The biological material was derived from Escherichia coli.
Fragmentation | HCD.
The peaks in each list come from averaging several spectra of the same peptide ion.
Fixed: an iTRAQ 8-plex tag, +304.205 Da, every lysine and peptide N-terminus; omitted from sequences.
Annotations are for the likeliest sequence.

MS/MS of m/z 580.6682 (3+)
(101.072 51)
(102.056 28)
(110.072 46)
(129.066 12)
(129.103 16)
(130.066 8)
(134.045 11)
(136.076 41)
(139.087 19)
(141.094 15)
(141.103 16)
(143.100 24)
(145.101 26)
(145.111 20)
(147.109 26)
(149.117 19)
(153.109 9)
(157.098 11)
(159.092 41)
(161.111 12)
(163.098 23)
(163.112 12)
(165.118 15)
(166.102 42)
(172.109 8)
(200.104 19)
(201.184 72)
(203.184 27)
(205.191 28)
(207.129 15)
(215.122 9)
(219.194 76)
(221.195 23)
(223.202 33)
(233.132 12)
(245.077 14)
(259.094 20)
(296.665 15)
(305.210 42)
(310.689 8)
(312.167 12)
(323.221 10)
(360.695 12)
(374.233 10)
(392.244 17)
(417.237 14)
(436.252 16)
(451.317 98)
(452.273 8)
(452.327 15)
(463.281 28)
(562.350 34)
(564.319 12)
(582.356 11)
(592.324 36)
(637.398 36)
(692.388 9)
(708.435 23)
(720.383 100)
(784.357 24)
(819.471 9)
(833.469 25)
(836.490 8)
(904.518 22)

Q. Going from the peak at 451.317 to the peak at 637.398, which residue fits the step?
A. The difference is 186.081, which corresponds to tryptophan (W), residue mass 186.079.

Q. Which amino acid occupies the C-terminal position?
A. The residue is lysine (K).

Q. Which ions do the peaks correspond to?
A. 451.317: y1, 637.398: y2, 708.435: y3, 836.490: y4, 392.244: b1, 463.281: b2, 592.324: b3, 720.383: b4, 833.469: b5, 310.689: y2-NH3^2+, 819.471: y4-NH3, 692.388: a4, 101.072: imm Q, 102.056: imm E, 159.092: imm W, 305.210: intact tag, 452.327: y1 isotope

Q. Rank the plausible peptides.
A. SAEQLAQAWK (confidence 99%)

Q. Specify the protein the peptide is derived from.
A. Formate-dependent phosphoribosylglycinamide formyltransferase (purT, P33221), residues 170 to 179.

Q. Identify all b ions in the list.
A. b1, b2, b3, b4 and b5.

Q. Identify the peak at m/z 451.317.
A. Identity of m/z 451.317: y1 - the last residue (K), charge 1+.